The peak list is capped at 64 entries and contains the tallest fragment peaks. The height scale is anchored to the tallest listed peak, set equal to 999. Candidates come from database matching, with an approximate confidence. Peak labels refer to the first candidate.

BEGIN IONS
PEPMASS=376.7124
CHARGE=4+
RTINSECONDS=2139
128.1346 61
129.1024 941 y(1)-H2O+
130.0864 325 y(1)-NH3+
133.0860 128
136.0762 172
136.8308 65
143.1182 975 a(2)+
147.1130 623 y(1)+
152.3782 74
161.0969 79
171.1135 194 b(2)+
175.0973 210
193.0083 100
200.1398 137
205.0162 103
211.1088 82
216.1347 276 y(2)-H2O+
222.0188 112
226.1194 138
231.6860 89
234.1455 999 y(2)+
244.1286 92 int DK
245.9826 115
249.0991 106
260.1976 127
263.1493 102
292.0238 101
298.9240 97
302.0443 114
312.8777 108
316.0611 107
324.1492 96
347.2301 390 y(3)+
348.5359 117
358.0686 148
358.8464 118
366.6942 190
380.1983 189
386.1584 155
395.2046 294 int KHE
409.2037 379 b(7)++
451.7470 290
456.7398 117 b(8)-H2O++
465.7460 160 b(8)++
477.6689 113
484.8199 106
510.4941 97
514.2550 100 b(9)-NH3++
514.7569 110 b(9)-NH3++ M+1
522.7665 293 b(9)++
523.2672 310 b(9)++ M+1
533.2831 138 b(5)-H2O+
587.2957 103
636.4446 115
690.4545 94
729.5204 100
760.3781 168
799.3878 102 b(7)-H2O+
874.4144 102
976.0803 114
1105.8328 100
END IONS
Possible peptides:
1) GLDKHEHINILSK - confident
Molecular formula: C66H110N20O20
Explained intensity: 57%
Cleavages seen: 7 of 12
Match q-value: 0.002
Protein: Eukaryotic translation initiation factor 3 subunit C (PBANKA_0604800, A0A509AGV6)
Species: Plasmodium berghei
Residues whose order the peaks leave open: G1-L2, D3-H7

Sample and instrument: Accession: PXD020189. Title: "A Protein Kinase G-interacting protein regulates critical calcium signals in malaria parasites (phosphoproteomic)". The sample analysed here came from Plasmodium berghei ANKA. Sample conditions: strain: ANKA. The digestion used trypsin. Source instrument: Orbitrap Fusion Lumos.